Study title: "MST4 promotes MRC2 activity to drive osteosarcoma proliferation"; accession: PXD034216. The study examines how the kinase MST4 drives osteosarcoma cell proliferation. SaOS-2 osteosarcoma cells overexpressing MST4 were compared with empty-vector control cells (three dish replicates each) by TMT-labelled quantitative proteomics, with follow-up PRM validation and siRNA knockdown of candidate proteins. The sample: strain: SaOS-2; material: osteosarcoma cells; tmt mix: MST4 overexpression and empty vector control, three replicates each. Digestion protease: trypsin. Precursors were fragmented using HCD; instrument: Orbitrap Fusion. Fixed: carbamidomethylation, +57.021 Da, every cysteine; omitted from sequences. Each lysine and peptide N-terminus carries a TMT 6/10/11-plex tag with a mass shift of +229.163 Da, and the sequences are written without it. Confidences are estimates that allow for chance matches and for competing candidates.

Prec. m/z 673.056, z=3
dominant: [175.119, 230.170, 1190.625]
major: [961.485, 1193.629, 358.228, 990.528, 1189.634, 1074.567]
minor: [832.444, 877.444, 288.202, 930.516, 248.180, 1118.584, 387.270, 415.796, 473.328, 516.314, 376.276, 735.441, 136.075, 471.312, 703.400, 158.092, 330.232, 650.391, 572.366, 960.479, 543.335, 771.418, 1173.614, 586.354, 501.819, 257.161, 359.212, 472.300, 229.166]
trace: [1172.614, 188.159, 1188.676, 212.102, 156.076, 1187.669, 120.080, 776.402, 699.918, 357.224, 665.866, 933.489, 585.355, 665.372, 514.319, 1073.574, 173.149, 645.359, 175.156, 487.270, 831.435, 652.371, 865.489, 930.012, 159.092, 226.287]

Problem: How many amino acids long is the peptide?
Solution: Residue count: 13.

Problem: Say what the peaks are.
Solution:
- 175.119: y(1) +R
- 288.202: y(2) +L
- 1074.567: y(9)
- 359.212: b(1) +E
- 487.270: b(2) +Q
- 472.300: b(4)++ +VK
- 586.354: b(6)++ +VE
- 650.391: b(7)++ +Q
- 699.918: b(8)++ +V
- 735.441: b(9)++ +A
- 865.489: b(11)++ +ME
- 158.092: y(1)-NH3
- 230.170: intact tag

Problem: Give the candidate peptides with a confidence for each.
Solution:
  EQVKVEQVAMELR 99%